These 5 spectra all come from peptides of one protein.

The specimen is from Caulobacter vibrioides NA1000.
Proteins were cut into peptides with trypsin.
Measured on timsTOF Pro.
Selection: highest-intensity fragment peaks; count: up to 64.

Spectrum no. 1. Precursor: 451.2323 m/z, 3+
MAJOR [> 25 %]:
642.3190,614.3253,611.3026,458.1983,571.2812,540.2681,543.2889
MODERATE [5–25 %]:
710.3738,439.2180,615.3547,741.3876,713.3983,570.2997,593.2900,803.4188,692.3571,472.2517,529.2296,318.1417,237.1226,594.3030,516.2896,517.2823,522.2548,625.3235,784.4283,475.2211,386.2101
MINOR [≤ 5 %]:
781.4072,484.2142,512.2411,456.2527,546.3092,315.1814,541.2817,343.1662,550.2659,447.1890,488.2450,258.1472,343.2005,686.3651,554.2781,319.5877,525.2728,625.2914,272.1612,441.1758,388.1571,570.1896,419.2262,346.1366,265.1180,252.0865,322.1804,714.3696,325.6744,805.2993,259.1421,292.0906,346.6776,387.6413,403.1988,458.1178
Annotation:
* 642.3190 = b6
* 614.3253 = a6
* 611.3026 = y5
* 458.1983 = b4
* 571.2812 = b5
* 540.2681 = y4
* 543.2889 = a5
* 710.3738 = y6
* 439.2180 = y3
* 741.3876 = b7
* 593.2900 = y5-H2O
* 692.3571 = y6-H2O
* 237.1226 = internal-TY-CO
* 522.2548 = y4-H2O
* 781.4072 = y7
* 456.2527 = internal-RDIA
* 258.1472 = y2-H2O
* 625.2914 = b6-NH3
* 272.1612 = internal-VAT
* 441.1758 = b4-NH3
* 265.1180 = internal-TY
Leading candidate: ADRDIAVATYEK (prob. 0.99)

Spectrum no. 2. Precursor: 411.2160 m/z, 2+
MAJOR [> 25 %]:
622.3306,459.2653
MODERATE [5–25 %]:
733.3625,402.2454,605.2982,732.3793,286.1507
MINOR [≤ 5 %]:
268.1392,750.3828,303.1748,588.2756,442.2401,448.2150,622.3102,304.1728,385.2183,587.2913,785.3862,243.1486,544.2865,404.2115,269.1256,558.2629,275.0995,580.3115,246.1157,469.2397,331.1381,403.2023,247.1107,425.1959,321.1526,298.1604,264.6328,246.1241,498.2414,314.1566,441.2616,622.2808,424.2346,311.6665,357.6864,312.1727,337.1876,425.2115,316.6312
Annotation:
* 622.3306 = y5
* 459.2653 = y4
* 733.3625 = y6-NH3
* 402.2454 = y3
* 605.2982 = y5-NH3
* 286.1507 = y2-NH3
* 750.3828 = y6
* 303.1748 = y2
* 442.2401 = y4-NH3
* 448.2150 = internal-QYGV
* 385.2183 = y3-NH3
* 311.6665 = y5^2
Leading candidate: AQYGVQR (prob. 0.99)

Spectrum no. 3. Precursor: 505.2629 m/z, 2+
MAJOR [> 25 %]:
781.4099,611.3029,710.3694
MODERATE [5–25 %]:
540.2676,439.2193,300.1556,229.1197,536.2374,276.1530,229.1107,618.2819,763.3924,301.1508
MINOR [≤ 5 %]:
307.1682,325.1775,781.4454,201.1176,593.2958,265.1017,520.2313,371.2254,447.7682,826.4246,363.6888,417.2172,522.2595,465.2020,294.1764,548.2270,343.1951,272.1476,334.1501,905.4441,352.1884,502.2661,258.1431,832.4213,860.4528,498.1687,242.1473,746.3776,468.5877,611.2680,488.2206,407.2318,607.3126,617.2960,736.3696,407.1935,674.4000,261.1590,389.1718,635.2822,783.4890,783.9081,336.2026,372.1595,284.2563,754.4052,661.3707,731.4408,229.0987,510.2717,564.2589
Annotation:
* 781.4099 = y7
* 611.3029 = y5
* 710.3694 = y6
* 540.2676 = y4
* 439.2193 = y3
* 300.1556 = b3
* 229.1197 = b2
* 276.1530 = y2
* 763.3924 = y7-H2O
* 593.2958 = y5-H2O
* 522.2595 = y4-H2O
* 465.2020 = internal-ATYE
* 343.1951 = internal-AVAT
* 258.1431 = y2-H2O
Leading candidate: DIAVATYEK (prob. 0.99)

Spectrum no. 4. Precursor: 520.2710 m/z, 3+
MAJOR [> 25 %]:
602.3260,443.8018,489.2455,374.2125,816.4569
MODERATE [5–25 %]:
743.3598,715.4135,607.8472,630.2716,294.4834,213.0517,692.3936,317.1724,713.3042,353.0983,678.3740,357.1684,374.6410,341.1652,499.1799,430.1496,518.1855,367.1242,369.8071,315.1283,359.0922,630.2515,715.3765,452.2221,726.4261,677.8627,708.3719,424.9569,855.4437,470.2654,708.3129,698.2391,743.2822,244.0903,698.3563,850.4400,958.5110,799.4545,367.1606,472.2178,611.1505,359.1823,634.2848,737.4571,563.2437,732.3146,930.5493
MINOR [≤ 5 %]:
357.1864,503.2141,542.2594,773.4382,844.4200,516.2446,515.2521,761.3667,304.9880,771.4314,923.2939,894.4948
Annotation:
* 602.3260 = y5
* 489.2455 = y4
* 374.2125 = y3
* 816.4569 = y7
* 743.3598 = b8
* 715.4135 = y6
* 630.2716 = b7
* 678.3740 = y13-NH3^2
* 315.1283 = internal-DAQ
* 677.8627 = y13-H2O^2
* 244.0903 = b3
* 472.2178 = y4-NH3
* 357.1864 = y3-NH3
* 844.4200 = b9
Leading candidate: DAGLDSALTLLDAQR (prob. 0.99)

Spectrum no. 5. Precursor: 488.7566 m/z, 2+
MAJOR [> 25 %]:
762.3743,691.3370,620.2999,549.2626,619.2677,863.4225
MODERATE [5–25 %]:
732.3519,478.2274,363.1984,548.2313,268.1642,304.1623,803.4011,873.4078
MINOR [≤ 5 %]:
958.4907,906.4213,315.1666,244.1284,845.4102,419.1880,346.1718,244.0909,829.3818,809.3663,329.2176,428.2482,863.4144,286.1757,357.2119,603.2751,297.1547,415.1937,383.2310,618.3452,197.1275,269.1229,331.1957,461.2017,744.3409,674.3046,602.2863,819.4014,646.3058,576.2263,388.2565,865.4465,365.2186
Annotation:
* 762.3743 = y8
* 691.3370 = y7
* 620.2999 = y6
* 549.2626 = y5
* 863.4225 = y9
* 478.2274 = y4
* 363.1984 = y3
* 268.1642 = b3-H2O
* 315.1666 = internal-TAAA
* 244.1284 = internal-TAA
* 845.4102 = y9-H2O
* 346.1718 = y7^2
* 329.2176 = a4
* 428.2482 = b5
* 286.1757 = b3
* 357.2119 = b4
* 603.2751 = y6-NH3
* 197.1275 = b2-H2O
* 461.2017 = y4-NH3
* 674.3046 = y7-NH3
* 602.2863 = y6-H2O
Leading candidate: LTAAAADSTR (prob. 0.99)
Probably co-isolated: DGAIAEDER, charge 2, m/z 488.22; its peaks: b3 244.0909, y2 304.1623, y3 419.1880, y4 548.2313, y5 619.2677, y6 732.3519

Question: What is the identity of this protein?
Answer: Outer membrane efflux protein (CCNA_00849, A0A0H3C7Y7).

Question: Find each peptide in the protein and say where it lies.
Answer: AQYGVQR (88-94), ADRDIAVATYEK (363-374), DIAVATYEK (366-374), LTAAAADSTR (403-412), DAGLDSALTLLDAQR (419-433).

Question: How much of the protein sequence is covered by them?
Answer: Coverage = 44/467 residues = 9%.